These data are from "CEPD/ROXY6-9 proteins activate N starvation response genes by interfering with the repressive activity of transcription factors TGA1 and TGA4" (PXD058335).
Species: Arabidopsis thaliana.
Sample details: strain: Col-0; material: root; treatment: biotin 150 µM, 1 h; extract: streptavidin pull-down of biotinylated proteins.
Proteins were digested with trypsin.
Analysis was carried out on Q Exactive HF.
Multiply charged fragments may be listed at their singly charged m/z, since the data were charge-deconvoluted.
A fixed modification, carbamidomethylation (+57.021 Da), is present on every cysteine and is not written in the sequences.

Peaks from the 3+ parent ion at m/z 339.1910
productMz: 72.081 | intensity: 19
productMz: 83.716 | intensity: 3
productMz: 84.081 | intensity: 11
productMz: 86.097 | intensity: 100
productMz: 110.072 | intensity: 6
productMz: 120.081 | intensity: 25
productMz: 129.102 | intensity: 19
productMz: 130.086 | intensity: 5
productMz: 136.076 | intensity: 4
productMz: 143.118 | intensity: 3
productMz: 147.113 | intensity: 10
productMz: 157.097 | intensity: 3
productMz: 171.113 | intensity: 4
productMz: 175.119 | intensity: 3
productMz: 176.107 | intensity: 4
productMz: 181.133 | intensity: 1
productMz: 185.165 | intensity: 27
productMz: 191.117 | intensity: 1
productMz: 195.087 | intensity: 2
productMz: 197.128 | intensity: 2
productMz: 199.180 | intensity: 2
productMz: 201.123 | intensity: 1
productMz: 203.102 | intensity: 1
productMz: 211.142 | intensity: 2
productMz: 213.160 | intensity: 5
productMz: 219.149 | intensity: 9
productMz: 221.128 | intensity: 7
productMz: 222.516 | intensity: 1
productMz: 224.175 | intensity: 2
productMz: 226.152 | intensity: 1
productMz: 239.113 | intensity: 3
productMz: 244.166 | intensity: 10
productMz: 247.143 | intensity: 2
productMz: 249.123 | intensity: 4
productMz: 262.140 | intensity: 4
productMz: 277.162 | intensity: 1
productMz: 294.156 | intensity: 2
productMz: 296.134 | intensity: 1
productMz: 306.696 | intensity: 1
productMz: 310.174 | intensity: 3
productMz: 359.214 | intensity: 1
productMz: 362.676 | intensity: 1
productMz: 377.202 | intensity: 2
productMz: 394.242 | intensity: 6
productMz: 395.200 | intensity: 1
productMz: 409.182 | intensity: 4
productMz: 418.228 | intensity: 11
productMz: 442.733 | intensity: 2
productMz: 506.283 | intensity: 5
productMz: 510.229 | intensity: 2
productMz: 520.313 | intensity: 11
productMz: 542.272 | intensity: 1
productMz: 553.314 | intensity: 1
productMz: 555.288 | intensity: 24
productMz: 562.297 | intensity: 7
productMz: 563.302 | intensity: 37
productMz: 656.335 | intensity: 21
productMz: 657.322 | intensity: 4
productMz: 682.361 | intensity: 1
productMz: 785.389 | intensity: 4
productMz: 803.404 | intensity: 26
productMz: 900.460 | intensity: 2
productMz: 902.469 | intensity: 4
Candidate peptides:
- LVFTHGVDK (0.99)
PTMs: none
Elemental formula: C47H74N12O13
Precursor error: +1.3 ppm
Bond coverage: 7 of 8
Neutral mass: 1014.551 Da
Order not fixed by the main ion series: G6-V7
What each peak is: 72.081: immonium V; 84.081: immonium K-NH3; 86.097: immonium L/I; 110.072: immonium H; 120.081: immonium F; 129.102: y1-H2O; 130.086: y1-NH3; 147.113: y1; 157.097: GV internal; 185.165: a2; 195.087: HG internal; 213.160: b2; 219.149: VF-CO internal; 221.128: FT-CO internal; 239.113: TH internal; 247.143: VF internal; 249.123: FT internal; 262.140: y2; 294.156: HGV internal; 296.134: THG internal; 395.200: THGV internal; 409.182: HGVD internal; 418.228: y4; 442.733: y8-H2O++; 555.288: y5; 656.335: y6; 785.389: y7-H2O; 803.404: y7; 902.469: y8